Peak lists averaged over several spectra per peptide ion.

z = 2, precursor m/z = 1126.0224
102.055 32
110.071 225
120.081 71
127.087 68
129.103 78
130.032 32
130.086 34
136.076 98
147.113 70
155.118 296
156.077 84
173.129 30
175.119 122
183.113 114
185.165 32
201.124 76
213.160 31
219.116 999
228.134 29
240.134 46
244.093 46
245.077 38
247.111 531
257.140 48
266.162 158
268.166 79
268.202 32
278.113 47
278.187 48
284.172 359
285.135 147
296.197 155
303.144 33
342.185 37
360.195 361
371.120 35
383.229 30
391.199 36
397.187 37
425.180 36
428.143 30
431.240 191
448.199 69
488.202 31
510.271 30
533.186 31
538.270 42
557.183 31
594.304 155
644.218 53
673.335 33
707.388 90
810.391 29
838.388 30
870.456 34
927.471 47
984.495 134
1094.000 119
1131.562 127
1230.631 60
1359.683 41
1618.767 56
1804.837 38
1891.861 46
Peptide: M[+15.9949]VLSGEGSDEVFGGYLYFHK
Match confidence: 0.99
Other candidates: nothing close
Modifications: oxidation on M1
Formula: C103H147N23O32S
Calculated mass: 2250.0303 Da
Explained intensity: 78%
Backbone bonds with an ion: 14 of 19
Organism: Escherichia coli
Residues whose order the peaks leave open: M1-V2, S4-E6, G7-D9
Matched peaks: a2+ (219.12) | b2+ (247.11) | b3+ (360.20) | y2+ (284.17) | immonium H (110.07) | y3+ (431.24) | y2-H2O+ (266.16) | b3-CH4SO+ (296.20) | y4+ (594.30) | internal FH (285.14) | y8+ (984.50) | y9+ (1131.56) | b2-CH4SO+ (183.11) | immonium Y (136.08) | y5+ (707.39) | y1-H2O+ (129.10) | internal LS (201.12) | immonium F (120.08) | y1+ (147.11) | internal YFH (448.20) | y10+ (1230.63) | y14+ (1618.77) | internal FH-CO (257.14) | y7+ (927.47) | internal GGY (278.11) | internal GEG (244.09) | y17+ (1891.86) | y11+ (1359.68) | internal DE (245.08) | b3-H2O+ (342.19) | internal FGGY (425.18) | internal GGYL (391.20) | y1-NH3+ (130.09) | y6+ (870.46) | immonium E (102.06) | internal VL-CO (185.17) | internal VL (213.16) | internal LS-CO (173.13) | b4-CH4SO+ (383.23)

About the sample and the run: The specimen is from Escherichia coli. The data were collected using HCD fragmentation.